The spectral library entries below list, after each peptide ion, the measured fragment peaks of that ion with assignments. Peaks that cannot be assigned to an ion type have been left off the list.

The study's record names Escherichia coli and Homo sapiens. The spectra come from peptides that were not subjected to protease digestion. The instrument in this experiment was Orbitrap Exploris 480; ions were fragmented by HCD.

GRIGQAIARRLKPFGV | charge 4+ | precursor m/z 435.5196
118.09|29 <y1>;
120.08|21 <immonium F>;
175.11|21 <y2>;
197.10|7 <b2-NH3>;
214.13|5 <b2>;
384.24|4 <b4>;
440.95|14 <b12³⁺>;
512.30|5 <b5>;
522.32|42 <y9²⁺>;
541.33|100 <b15³⁺>;
547.33|37 <y5>;
583.33|5 <b6>;
605.88|5 <y11-NH3²⁺>;
614.38|6 <y11²⁺>;
652.41|3 <b12-NH3²⁺>
Estimated confidence: very strong

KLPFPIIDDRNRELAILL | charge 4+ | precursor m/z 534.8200
120.08|30 <immonium F>;
132.10|100 <y1>;
224.18|19 <b2-H2O>;
225.16|8 <b2-NH3>;
242.19|32 <b2>;
245.18|21 <y2>;
322.21|5 <b3-NH3>;
339.24|8 <b3>;
439.25|5 <internal PIID>;
458.31|5 <a4>;
469.28|8 <b4-NH3>;
486.31|34 <b4>;
583.36|8 <b5>;
593.67|7 <b15³⁺>;
594.00|10 <b15³⁺ iso1>;
606.86|17 <y10²⁺>;
631.36|13 <b16³⁺>;
655.36|6 <b11²⁺>;
664.37|15 <y11²⁺>;
683.38|6 <internal PFPIID>;
720.91|60 <y12²⁺>;
777.45|29 <y13²⁺>;
890.00|7 <b15²⁺>;
924.56|6 <b8>;
939.03|10 <y16-H2O²⁺>;
939.54|14 <y16-NH3²⁺>;
946.54|7 <b16²⁺>
Estimated confidence: very strong

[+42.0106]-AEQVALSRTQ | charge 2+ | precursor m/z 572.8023
114.06|15 <b1>;
129.07|4 <y1-H2O>;
130.05|3 <y1-NH3>;
147.08|8 <y1>;
173.13|2 <internal LS-CO>;
183.11|2 <internal LS-H2O>;
200.14|4 <internal QV-CO>;
201.12|2 <internal LS>;
228.13|2 <internal QV>;
231.10|2 <y2-NH3>;
240.10|18 <internal EQ-H2O>;
243.10|23 <b2>;
248.12|7 <y2>;
258.11|22 <internal EQ>;
353.15|2 <b3-H2O>;
371.16|29 <b3>;
404.23|9 <y3>;
442.23|3 <a4>;
442.75|5 <y8-H2O²⁺>;
470.22|18 <b4>;
491.26|31 <y4>;
604.34|32 <y5>;
657.37|4 <y6-H2O>;
675.38|100 <y6>;
756.44|2 <y7-H2O>;
757.43|2 <y7-NH3>;
774.45|39 <y7>;
885.48|4 <y8-NH3>;
897.48|6 <b8>;
902.51|8 <y8>;
970.53|2 <a9>;
998.52|2 <b9>
Estimated confidence: very strong

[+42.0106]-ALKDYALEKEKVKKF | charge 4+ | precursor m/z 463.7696
114.06|25 <b1>;
120.08|100 <immonium F>;
136.08|65 <immonium Y>;
166.09|20 <y1>;
242.19|17 <internal LK>;
294.18|39 <y2>;
383.57|17 <y9³⁺>;
422.28|19 <y3>;
453.79|39 <y7²⁺>;
470.26|65 <b4>;
477.24|14 <internal YALE>;
478.23|19 <internal KDYA>;
509.31|33 <y8-H2O²⁺>;
518.32|49 <y8²⁺>;
542.65|23 <y13³⁺>;
542.98|27 <y13³⁺ iso1>;
574.86|83 <y9²⁺>;
580.34|31 <y14³⁺>;
605.33|16 <a5>;
610.37|38 <y10²⁺>;
633.32|78 <b5>;
704.37|34 <b6>;
749.42|42 <y12²⁺>;
771.43|29 <b13-NH3²⁺>;
778.48|20 <y6>;
813.46|18 <y13²⁺>;
906.58|16 <y7>
Estimated confidence: very strong

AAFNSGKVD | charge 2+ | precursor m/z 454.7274
115.09|30 <a2>;
120.08|100 <immonium F>;
134.04|7 <y1>;
143.08|21 <b2>;
186.12|14 <internal GK>;
191.12|11 <internal AF-CO>;
202.08|4 <internal NS>;
219.11|4 <internal AF>;
233.11|4 <y2>;
234.12|4 <internal FN-CO>;
259.10|2 <internal NSG>;
262.12|15 <internal FN>;
273.16|11 <internal SGK>;
285.19|2 <internal GKV>;
290.15|5 <b3>;
349.15|3 <internal FNS>;
361.21|4 <y3>;
372.23|13 <internal SGKV>;
374.68|4 <y7-H2O²⁺>;
375.18|10 <y7-NH3²⁺>;
383.69|4 <y7²⁺>;
387.20|7 <internal NSGK>;
418.23|14 <y4>;
505.26|33 <y5>;
601.30|4 <y6-H2O>;
602.28|18 <y6-NH3>;
619.30|40 <y6>;
749.35|6 <y7-NH3>;
766.37|22 <y7>;
775.41|2 <b8>;
837.41|5 <y8>
Estimated confidence: very strong

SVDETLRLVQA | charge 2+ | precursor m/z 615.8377
159.11|100 <a2>;
169.10|2 <b2-H2O>;
187.11|26 <b2>;
187.14|2 <internal TL-CO>;
200.10|23 <y2-H2O>;
201.09|21 <y2-NH3>;
215.14|2 <internal TL>;
217.08|3 <internal DE-CO>;
218.11|10 <y2>;
228.13|5 <internal VQ>;
245.08|7 <internal DE>;
302.13|8 <b3>;
401.21|4 <b7²⁺>;
586.37|7 <y5>;
699.45|11 <y6>;
783.47|4 <y7-NH3>;
800.50|18 <y7>;
886.50|7 <a8>;
912.52|3 <y8-NH3>;
914.50|18 <b8>;
929.54|15 <y8>;
985.57|18 <a9>;
996.53|3 <b9-NH3>;
1013.56|27 <b9>;
1026.56|4 <y9-H2O>;
1027.54|9 <y9-NH3>;
1044.57|65 <y9>
Estimated confidence: very strong